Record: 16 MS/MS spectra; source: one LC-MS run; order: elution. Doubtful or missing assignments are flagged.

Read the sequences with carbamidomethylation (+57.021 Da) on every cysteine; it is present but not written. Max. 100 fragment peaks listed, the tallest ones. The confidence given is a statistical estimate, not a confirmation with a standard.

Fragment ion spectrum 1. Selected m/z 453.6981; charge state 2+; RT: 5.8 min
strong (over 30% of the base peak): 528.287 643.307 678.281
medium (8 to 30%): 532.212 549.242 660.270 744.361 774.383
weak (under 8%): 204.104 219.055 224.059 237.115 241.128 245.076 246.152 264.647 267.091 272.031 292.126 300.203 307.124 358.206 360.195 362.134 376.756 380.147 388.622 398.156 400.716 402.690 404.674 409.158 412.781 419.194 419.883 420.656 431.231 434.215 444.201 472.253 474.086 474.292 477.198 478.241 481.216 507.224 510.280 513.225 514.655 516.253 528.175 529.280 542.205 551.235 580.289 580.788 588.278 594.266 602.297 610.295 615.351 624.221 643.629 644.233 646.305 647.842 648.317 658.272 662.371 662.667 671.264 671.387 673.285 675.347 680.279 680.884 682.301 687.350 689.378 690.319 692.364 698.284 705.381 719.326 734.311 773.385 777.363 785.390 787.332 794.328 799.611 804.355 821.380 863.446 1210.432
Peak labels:
434.22	y3
549.24	y4
678.28	y5
777.36	y6
532.21	y4-NH3
660.27	y5-H2O
Candidate peptides:
1. EVEDQMR (low, 55%)

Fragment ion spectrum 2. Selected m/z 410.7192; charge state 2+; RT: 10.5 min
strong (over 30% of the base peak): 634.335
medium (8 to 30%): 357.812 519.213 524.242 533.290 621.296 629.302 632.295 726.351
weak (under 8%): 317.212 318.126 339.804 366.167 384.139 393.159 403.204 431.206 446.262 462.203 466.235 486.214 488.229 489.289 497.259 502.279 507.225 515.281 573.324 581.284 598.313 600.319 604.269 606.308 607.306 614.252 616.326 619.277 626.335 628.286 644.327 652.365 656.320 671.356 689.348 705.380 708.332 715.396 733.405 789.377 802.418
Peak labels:
317.21	y3
446.26	y4
533.29	y5
634.34	y6
733.41	y7
515.28	y5-H2O
616.33	y6-H2O
715.40	y7-H2O
486.21	b5-H2O
656.32	b7-H2O
318.13	int. TSE
Candidate peptides:
1. SVTSELGK (fairly high, 95%)
Molecular formula: C34H61N9O14
Backbone bonds with an ion: 5 of 7
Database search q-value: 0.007
Protein match: Uncharacterized protein (PDIGIT_LOCUS3018, A0A9W4U617)

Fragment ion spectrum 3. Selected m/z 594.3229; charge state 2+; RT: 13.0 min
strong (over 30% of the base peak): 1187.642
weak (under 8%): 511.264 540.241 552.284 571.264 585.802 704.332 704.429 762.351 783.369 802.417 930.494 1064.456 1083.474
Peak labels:
930.49	y8
704.33	b6
Candidate peptides:
1. TRPEGYVIPR (low, 60%)

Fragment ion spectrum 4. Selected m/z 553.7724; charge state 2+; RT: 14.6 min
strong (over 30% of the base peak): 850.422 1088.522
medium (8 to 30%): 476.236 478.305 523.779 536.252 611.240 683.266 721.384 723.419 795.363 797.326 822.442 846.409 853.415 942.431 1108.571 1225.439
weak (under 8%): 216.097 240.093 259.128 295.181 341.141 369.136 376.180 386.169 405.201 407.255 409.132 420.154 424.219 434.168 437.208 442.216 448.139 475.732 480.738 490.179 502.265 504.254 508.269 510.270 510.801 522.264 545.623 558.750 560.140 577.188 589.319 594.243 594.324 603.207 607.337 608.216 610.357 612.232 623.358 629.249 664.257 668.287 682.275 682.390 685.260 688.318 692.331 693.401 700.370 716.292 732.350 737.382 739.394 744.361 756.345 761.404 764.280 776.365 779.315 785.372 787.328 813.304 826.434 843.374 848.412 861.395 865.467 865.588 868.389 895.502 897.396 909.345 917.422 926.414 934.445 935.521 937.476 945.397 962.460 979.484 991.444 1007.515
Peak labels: none made
Candidate peptides: none found

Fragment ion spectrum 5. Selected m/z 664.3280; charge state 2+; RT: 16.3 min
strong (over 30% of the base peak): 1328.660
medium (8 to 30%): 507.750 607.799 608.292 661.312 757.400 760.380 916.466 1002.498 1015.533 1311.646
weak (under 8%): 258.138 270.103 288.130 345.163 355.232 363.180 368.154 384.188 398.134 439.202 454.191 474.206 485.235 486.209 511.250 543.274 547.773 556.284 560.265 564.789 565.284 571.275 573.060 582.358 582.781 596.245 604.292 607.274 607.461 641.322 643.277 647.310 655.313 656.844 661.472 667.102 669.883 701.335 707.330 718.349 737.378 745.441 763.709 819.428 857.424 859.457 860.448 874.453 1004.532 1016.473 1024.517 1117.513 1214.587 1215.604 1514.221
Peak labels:
647.31	y5
718.35	y6
1002.50	y9
1117.51	y10
1214.59	y11
607.80	y11++
511.25	b5
547.77	b10++
701.34	y6-NH3
582.78	b11-NH3++
Candidate peptides:
1. IPDNAVAHFESK (fairly high, 90%)
Molecular formula: C59H90N16O19
Backbone bonds with an ion: 7 of 11
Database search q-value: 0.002
Protein match: Carbohydrate-binding module family 50 protein (PDIGIT_LOCUS15108, A0A9W4UX01)

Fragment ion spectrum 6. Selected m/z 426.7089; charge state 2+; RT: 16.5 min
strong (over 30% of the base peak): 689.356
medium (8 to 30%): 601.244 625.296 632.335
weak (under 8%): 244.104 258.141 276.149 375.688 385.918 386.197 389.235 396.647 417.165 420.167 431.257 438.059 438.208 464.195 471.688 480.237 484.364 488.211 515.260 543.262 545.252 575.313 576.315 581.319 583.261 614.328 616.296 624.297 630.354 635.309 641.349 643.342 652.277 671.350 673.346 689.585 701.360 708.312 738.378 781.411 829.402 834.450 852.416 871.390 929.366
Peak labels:
276.15	y2
389.24	y3
575.31	y4
632.34	y5
689.36	y6
464.20	b4
258.14	y2-H2O
614.33	y5-H2O
671.35	y6-H2O
852.42	p
244.10	int. GW
Candidate peptides:
1. YGGWIEK (fairly high, 85%)
Molecular formula: C41H57N9O11
Backbone bonds with an ion: 5 of 6
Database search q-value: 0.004
Protein match: Mitochondrial import inner membrane translocase subunit TIM44 (PDIGIT_LOCUS960, A0A9W4U5B5)

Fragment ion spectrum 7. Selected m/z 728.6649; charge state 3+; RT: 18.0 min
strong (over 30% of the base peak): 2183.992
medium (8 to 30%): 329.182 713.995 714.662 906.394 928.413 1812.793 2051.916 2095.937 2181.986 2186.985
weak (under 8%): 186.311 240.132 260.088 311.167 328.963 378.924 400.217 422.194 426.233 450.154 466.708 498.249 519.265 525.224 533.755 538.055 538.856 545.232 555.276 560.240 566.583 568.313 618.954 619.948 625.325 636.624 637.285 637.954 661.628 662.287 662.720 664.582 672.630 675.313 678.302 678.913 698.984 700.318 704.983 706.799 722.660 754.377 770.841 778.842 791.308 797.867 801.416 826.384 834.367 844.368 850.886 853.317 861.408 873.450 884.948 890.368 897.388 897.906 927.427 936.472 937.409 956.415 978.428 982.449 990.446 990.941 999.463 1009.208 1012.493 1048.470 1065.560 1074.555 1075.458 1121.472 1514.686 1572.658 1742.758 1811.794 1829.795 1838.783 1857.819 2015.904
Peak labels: none made
Candidate peptides: unknown

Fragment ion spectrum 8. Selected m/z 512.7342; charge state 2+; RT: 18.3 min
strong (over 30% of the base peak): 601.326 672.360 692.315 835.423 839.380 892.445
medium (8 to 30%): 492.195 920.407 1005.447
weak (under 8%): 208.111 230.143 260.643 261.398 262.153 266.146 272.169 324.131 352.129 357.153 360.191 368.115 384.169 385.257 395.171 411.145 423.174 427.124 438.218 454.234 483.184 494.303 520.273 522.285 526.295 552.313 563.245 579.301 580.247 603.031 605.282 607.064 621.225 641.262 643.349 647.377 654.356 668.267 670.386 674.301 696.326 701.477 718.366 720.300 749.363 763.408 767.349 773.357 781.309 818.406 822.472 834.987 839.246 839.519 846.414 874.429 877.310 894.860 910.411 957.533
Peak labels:
262.15	y2
492.20	y4
605.28	y5
692.32	y6
839.38	y7
910.41	y8
674.30	y6-H2O
Candidate peptides:
1. NAFSLDDSR (fairly high, 85%)
Molecular formula: C42H65N13O17
Backbone bonds with an ion: 6 of 8
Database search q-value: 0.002
Protein match: Uncharacterized protein (PDIGIT_LOCUS2471, A0A9W4XF08)
Apparently also in the isolation window: MGYASELPR [z=2] - y2 272.17, b3 352.13, y5 601.33, y6 672.36, y7 835.42, y8 892.45

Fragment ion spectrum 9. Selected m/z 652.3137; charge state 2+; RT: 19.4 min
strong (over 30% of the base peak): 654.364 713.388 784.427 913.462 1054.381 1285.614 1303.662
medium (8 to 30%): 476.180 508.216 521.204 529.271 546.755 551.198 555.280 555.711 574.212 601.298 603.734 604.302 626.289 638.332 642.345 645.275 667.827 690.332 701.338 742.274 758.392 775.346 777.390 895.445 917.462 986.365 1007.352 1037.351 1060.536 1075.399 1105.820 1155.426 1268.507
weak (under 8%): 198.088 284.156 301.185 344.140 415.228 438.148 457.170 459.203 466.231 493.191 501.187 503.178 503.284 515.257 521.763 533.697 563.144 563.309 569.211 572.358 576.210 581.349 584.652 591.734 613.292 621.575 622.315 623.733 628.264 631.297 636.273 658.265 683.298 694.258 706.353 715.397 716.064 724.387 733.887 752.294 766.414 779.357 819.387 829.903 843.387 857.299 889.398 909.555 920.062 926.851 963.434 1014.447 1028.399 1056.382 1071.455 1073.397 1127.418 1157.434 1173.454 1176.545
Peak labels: none made
Candidate peptides: unidentified

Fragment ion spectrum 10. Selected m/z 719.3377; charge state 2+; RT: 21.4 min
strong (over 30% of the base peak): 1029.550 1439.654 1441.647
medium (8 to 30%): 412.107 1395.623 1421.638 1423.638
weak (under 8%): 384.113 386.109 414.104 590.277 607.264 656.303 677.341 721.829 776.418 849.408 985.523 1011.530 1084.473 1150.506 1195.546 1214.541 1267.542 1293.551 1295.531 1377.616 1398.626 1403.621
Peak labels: none made
Candidate peptides: unassigned

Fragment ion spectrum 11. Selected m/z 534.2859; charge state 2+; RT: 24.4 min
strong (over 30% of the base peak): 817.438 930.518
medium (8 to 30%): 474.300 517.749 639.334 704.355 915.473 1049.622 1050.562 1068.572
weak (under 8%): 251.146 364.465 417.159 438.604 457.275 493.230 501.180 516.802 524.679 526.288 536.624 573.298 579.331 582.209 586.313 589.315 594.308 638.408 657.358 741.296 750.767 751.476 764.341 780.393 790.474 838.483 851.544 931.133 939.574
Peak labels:
474.30	y4
704.36	y6
817.44	y7
930.52	y8
251.15	b2
780.39	b7
457.28	y4-NH3
417.16	int. DDVS
Candidate peptides:
1. HLLDDVSLR (medium, 75%)

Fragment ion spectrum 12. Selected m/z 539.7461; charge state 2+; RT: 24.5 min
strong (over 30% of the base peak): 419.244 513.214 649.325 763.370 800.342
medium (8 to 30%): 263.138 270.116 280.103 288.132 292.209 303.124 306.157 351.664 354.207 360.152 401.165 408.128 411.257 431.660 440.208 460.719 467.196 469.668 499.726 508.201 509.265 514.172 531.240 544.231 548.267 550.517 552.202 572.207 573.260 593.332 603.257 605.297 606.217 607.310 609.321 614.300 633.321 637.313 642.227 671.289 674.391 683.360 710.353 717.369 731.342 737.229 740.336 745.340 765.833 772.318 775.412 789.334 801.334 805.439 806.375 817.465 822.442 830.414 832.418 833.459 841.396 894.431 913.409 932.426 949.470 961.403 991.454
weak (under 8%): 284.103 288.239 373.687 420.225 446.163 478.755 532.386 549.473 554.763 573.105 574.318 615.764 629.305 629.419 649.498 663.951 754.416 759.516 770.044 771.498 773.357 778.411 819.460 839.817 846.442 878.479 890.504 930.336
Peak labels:
306.16	y2
419.24	y3
649.33	y5
763.37	y6
949.47	y7
773.36	b6
932.43	y7-NH3
513.21	b4-H2O
288.13	a2
531.24	p-NH3++
Candidate peptides:
1. EWNTELMR (low, 55%)

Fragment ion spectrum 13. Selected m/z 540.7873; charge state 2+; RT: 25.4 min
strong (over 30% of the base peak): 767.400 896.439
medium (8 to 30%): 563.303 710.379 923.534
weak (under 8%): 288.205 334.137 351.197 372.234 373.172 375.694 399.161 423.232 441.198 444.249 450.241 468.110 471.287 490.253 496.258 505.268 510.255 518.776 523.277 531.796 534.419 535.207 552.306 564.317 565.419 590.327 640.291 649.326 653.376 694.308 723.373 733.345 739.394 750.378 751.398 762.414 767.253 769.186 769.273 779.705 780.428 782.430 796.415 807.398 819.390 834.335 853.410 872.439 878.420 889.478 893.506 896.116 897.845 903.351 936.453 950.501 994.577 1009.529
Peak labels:
288.21	y2
710.38	y6
767.40	y7
896.44	y8
1009.53	y9
505.27	y9++
444.25	y4-H2O
750.38	y7-NH3
375.69	y7-NH3++
496.26	y9-H2O++
334.14	int. EGF
Candidate peptides:
1. ALEGFTSSLR (fairly high, 90%)
Molecular formula: C47H77N13O16
Backbone bonds with an ion: 5 of 9
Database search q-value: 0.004
Protein match: DUF1776-domain-containing protein (PDIGIT_LOCUS1761, A0A9W4U3T9)

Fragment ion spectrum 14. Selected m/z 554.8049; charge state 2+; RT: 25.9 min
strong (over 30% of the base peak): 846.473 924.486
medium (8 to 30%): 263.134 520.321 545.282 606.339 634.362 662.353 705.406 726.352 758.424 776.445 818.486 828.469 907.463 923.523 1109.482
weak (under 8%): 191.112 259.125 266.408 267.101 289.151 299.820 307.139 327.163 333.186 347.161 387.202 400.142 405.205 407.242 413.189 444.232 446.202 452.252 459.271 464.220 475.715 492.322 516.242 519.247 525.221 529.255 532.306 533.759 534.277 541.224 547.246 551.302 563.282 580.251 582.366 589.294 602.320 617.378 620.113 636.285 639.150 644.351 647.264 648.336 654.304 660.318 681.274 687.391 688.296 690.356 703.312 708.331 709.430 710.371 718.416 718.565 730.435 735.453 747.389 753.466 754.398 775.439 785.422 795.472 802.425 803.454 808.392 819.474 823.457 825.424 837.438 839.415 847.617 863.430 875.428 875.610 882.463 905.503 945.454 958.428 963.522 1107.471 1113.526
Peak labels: none made
Candidate peptides: not identified

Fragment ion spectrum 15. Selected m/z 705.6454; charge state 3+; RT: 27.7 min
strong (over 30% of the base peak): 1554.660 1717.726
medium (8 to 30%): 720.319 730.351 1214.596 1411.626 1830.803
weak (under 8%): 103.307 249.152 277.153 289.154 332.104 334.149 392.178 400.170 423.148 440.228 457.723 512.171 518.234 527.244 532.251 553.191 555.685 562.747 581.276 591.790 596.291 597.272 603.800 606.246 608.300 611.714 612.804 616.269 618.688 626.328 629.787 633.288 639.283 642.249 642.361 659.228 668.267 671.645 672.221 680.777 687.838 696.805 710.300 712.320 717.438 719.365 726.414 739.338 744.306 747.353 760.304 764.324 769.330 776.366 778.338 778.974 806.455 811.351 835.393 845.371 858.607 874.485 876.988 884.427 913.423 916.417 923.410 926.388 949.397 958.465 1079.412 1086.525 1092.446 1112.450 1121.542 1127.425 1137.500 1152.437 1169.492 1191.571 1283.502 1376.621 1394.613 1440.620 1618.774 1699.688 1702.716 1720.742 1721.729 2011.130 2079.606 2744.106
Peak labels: none made
Candidate peptides: unknown

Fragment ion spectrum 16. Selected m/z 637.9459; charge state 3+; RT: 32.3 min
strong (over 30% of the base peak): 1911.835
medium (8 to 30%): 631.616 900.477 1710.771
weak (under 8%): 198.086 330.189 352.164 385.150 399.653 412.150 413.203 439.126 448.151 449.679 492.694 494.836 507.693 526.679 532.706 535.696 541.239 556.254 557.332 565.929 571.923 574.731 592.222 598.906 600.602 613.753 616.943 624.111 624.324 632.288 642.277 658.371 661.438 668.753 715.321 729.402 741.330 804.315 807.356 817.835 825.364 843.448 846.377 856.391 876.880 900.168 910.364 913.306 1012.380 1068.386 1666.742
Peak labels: none made
Candidate peptides: no confident match

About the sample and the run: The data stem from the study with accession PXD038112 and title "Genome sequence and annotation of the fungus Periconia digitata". The origin of the sample is Periconia digitata. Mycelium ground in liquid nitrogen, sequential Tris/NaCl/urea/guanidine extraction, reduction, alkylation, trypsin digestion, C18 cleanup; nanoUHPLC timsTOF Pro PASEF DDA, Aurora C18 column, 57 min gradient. The sample: strain: Y3 (CNCM I-4278); material: mycelium. Protein digestion was performed with trypsin. Instrument of acquisition: timsTOF Pro.